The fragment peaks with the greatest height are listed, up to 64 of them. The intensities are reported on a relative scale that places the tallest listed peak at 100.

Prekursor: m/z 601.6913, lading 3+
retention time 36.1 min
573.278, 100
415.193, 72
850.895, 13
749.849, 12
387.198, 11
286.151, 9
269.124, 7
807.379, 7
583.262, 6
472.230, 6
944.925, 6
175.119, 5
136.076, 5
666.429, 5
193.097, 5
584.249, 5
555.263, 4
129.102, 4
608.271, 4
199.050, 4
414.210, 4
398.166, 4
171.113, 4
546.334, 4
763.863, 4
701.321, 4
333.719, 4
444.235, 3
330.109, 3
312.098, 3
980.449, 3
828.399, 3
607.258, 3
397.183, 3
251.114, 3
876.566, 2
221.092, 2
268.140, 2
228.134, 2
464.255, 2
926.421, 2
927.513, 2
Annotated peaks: 171.113 b2, 175.119 y1, 333.719 y6(2+), 464.255 b8(2+), 666.429 y6, 876.566 y8
Best hit: GLRNDKDKPLPPLLAR
Match confidence: good
Molecular formula: C80H139N25O22
Bonds covered: 4 of 15
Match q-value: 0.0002
Source protein: Chromodomain-helicase-DNA-binding protein 4 (Chd4, Q6PDQ2)
Location: 1384-1399
Protein's organism: Mus musculus

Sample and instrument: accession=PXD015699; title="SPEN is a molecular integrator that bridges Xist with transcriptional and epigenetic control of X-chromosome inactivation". Sampled organism(s): Mus musculus. Recorded for this sample: material: nuclear extract; extract: GFP-trap immunoprecipitate. Proteolytic enzyme: trypsin. Spectra from Q Exactive HF-X, fragmentation method HCD.